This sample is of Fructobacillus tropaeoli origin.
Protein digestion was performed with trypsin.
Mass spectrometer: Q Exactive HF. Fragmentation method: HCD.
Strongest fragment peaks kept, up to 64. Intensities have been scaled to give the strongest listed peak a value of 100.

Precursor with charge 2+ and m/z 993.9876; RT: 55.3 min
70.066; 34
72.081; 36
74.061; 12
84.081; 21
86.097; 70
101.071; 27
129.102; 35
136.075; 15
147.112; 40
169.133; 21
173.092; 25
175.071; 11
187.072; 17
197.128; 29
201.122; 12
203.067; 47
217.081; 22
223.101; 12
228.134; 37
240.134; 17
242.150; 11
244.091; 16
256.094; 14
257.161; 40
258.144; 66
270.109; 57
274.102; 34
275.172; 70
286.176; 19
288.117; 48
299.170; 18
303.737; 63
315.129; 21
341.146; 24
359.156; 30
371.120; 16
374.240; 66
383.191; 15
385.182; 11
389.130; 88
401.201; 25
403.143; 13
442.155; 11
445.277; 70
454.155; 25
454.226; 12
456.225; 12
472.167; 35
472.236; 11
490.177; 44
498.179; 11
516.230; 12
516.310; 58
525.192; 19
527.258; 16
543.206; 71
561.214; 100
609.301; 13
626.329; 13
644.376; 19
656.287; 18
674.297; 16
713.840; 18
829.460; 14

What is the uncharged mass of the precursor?
The m/z less the proton mass (1.00728), all multiplied by 2, is 1985.961 Da.

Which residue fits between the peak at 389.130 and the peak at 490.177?
The gap is 101.047, which matches threonine (T), residue mass 101.048.

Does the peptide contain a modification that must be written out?
No modifications to list.

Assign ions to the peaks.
{"72.08": "immonium V", "74.06": "immonium T", "84.08": "immonium K-NH3", "86.10": "immonium L/I", "101.07": "immonium Q", "129.10": "y1-H2O", "147.11": "y1", "173.09": "int TA", "175.07": "a2", "187.07": "int DA", "203.07": "b2", "217.08": "int DT", "228.13": "int VQ", "242.15": "int AVA", "244.09": "int DQ", "256.09": "b3-H2O", "257.16": "y2-H2O", "258.14": "y2-NH3", "270.11": "int ADT-H2O", "274.10": "b3", "275.17": "y2", "286.18": "int TAI", "288.12": "int ADT", "299.17": "int QAV", "315.13": "int DQA", "359.16": "int ADTA", "371.12": "b4-H2O", "374.24": "y3", "385.18": "int ANAQ", "389.13": "b4", "401.20": "int DTAI", "403.14": "int DADT", "445.28": "y4", "472.17": "b5-H2O", "490.18": "b5", "516.31": "y5", "543.21": "b6-H2O", "561.21": "b6", "644.38": "y6", "656.29": "b7-H2O", "674.30": "b7", "829.46": "y8"}

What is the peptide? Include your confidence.
SDADTAIDQAVANAQAAVQK (0.99)

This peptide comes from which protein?
Exopolysaccharide export protein/domain GumC/Wzc1 (GumC) (R53137_KAKDMLNK_00104, A0ABN9YNG7), residues 1366 to 1385.

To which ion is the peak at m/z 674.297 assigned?
m/z 674.297 is b7: the first 7 residues (SDADTAI), charge 1+.